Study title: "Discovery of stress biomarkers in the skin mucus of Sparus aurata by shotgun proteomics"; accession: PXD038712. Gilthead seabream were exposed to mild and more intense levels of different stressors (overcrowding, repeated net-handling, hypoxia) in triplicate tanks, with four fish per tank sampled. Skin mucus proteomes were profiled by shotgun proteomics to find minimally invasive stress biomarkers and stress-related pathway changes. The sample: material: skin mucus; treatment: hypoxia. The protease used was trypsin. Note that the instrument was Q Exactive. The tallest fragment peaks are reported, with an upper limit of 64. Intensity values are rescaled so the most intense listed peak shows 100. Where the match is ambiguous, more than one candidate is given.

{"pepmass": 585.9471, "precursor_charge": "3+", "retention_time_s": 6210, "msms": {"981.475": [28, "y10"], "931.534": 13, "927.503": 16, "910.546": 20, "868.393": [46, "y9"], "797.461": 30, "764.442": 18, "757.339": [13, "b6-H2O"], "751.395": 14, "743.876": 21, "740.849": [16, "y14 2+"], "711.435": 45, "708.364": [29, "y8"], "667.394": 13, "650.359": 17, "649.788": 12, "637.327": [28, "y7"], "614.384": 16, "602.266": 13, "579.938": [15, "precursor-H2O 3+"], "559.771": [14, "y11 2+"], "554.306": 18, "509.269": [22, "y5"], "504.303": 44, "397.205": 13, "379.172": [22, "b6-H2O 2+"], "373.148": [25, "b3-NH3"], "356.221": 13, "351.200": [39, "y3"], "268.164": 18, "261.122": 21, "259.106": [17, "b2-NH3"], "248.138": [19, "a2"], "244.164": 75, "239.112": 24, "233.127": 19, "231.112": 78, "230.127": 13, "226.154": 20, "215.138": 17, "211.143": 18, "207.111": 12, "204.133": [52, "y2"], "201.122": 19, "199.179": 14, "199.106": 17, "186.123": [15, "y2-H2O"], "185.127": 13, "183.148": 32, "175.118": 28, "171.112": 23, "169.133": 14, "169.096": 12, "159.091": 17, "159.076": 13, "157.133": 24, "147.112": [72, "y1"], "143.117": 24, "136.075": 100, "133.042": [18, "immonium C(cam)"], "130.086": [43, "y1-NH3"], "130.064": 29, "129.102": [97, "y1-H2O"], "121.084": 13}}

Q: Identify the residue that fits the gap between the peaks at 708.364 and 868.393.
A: The interval measures 160.029 and matches cysteine (C) with carbamidomethylation, residue mass 160.031.

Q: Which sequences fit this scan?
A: QFNFTHIC[+57.0215]AGASAFGK, probability 99%

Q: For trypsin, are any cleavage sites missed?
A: No site was missed.

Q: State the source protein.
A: Electron transfer flavoprotein subunit alpha, mitochondrial (ETFA, A0A671XRW6), residues 162 to 177.

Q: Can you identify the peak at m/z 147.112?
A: m/z 147.112 corresponds to y1, i.e. the last residue (K), charge 1+.